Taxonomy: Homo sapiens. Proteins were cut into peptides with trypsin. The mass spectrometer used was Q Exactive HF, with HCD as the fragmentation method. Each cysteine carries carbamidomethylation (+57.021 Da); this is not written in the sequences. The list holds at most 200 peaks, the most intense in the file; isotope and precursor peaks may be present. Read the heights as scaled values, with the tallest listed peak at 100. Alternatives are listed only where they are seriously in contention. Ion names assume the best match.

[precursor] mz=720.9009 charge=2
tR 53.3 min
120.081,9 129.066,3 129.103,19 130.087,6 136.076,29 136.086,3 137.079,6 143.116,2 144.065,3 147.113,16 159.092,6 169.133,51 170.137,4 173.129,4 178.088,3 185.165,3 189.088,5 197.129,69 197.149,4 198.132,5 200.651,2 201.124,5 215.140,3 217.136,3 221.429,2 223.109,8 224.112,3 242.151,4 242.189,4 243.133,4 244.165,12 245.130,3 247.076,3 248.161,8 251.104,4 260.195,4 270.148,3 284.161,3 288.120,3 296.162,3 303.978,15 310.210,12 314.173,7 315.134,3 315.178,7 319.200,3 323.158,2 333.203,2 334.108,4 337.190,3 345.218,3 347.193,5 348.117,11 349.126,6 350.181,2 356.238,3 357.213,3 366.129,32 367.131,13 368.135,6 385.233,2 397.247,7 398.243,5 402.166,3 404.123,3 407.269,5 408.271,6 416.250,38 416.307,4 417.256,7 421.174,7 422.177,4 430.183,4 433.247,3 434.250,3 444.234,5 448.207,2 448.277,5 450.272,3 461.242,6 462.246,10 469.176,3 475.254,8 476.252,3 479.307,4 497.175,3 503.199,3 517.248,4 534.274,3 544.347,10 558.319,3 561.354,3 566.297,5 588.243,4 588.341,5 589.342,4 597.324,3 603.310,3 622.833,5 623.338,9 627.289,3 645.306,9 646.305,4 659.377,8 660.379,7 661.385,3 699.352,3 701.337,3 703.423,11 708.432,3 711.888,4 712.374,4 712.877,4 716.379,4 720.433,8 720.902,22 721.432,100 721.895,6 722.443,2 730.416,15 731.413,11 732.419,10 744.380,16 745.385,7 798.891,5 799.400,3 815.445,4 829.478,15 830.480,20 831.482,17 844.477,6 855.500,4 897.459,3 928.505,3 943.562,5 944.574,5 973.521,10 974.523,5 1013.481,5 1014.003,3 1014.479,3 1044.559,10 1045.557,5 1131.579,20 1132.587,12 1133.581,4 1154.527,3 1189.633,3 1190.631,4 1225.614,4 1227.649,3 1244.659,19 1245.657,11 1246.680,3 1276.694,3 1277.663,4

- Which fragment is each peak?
  y1 +K 147.113, y2 +T 248.161, y3 +A 319.200, y4 +P 416.250, y5 +K 544.347, y6 +W 730.416, y7 +N 844.477, y8 +E 973.521, y9 +A 1044.559, y10 +S 1131.579, y10^2+ 566.297, y11 +I 1244.659, y11^2+ 622.833, b2 +PV 197.129, b3 +I 310.210, b4 +S 397.247, b6 +AE 597.324, b8 +NW 897.459, y1-H2O 129.103, y1-NH3 130.087, y4-H2O 398.243, y11-NH3 1227.649, b5-H2O 450.272, b12-H2O 1276.694, b12-NH3 1277.663, a2 169.133, precursor-H2O^2+ 711.888, precursor-NH3^2+ 712.374, IS-CO internal 173.129, IS internal 201.124, SAE internal 288.120, imm. W 159.092, a2 isotope 170.137, b2 isotope 198.132, y4 isotope 417.256, precursor-NH3^2+ isotope 712.877, y6 isotope 731.413, y6 2nd isotope 732.419, y8 isotope 974.523, y9 isotope 1045.557, y10 isotope 1132.587, y10 2nd isotope 1133.581, y11 isotope 1245.657

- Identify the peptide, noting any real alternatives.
  PVISAENWKPATK, very strong, 99%